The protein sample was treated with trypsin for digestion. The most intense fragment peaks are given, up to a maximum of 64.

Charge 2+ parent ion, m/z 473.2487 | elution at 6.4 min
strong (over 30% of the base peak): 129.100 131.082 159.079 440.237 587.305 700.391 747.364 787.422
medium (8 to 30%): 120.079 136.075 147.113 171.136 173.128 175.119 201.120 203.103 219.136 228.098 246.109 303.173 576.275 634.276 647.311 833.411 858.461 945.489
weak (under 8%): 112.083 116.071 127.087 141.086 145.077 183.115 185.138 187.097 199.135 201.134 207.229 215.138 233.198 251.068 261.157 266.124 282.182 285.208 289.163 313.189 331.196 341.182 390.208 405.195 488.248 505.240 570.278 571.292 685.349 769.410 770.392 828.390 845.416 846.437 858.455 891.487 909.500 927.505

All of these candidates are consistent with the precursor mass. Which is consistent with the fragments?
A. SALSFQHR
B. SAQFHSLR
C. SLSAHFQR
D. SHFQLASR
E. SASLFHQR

Selected: E, SASLFHQR. Matched b and y ions by option: 6 for A, 4 for B, 5 for C, 2 for D and 8 for E.

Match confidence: high
Fragment assignments: 175.119 -> y1, 440.237 -> y3, 587.305 -> y4, 700.391 -> y5, 787.422 -> y6, 858.455 -> y7, 159.079 -> b2, 246.109 -> b3, 570.278 -> y4-NH3, 769.410 -> y6-H2O, 770.392 -> y6-NH3, 228.098 -> b3-H2O, 341.182 -> b4-H2O, 488.248 -> b5-H2O, 131.082 -> a2, 945.489 -> parent, 266.124 -> HQ internal, 120.079 -> imm(F)